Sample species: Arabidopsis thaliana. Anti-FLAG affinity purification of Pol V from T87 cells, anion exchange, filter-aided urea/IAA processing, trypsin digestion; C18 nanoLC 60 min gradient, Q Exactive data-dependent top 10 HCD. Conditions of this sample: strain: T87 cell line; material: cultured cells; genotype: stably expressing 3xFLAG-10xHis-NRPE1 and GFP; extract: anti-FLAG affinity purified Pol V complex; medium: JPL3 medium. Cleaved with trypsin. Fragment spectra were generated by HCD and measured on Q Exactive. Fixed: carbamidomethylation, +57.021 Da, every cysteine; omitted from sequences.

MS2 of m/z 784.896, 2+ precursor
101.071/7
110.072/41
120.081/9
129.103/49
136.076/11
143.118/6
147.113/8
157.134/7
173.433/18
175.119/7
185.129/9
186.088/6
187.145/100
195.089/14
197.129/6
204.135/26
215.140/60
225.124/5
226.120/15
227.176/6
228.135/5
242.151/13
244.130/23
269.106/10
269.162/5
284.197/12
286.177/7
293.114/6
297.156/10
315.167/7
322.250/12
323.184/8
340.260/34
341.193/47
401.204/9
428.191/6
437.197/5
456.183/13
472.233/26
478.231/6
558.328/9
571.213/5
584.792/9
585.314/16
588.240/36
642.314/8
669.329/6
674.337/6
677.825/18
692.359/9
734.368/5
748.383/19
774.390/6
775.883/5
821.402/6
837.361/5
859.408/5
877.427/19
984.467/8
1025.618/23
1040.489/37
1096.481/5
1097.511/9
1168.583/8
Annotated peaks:
147.113  y1 +K
204.135  y2 +G
341.193  y3 +H
472.233  y4 +M
585.314  y5 +I
748.383  y6 +Y
877.427  y7 +E
1040.489  y8 +Y
1168.583  y9 +K
584.792  y9²⁺
642.314  y10²⁺ +D
677.825  y11²⁺ +A
734.368  y12²⁺ +L
215.140  b2 +TL
286.177  b3 +A
401.204  b4 +D
692.359  b6 +KY
821.402  b7 +E
984.467  b8 +Y
129.103  y1-H2O
323.184  y3-H2O
859.408  y7-H2O
197.129  b2-H2O
187.145  a2
775.883  precursor-H2O²⁺
157.134  int(LA-CO)
185.129  int(LA)
195.089  int(HG)
244.130  int(DK)
269.106  int(MH)
293.114  int(YE)
315.167  int(ADK)
478.231  int(ADKY)
110.072  immonium H
136.076  immonium Y
Putative peptide: TLADKYEYIMHGK
Match confidence: high
Modifications: none; Calculated mass: 1567.7705 Da; Share of listed intensity explained: 68%; Bonds covered: 12 of 12; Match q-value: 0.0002; Precursor neutral mass: 1567.777 Da